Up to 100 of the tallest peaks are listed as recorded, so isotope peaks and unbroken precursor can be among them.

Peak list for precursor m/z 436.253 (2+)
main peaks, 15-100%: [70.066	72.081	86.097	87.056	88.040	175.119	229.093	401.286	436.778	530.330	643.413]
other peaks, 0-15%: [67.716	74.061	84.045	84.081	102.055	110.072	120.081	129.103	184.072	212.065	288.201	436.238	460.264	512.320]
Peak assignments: {"84.045": "imm E-H2O", "86.097": "imm L/I", "87.056": "a1", "102.055": "imm E", "175.119": "y1", "212.065": "b2-NH3", "229.093": "b2", "288.201": "y2", "401.286": "y3", "512.320": "y4-H2O", "530.330": "y4", "643.413": "y5"}
Best candidate: NNLEILR
Probability correct: 99%
PTMs: none; Calculated monoisotopic mass: 870.4923 Da; Bond coverage: 5 of 6; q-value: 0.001; From protein: Ribosomal RNA small subunit methyltransferase D (PP_5114, Q88CR6); Residues: 102-108; Species: Pseudomonas putida; Observed mass: 870.491 Da

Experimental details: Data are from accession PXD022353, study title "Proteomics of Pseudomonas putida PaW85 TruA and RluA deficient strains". The biological material was derived from Pseudomonas putida KT2440. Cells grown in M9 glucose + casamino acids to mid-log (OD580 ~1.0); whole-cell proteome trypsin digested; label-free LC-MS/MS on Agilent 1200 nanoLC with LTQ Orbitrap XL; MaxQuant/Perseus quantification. Sample details: strain: PaW85 (KT2440 isogenic); material: whole cells; genotype: truA deletion; medium: M9 glucose + casamino acids; time: mid-log phase. The sample was digested using trypsin. Instrument | LTQ Orbitrap XL.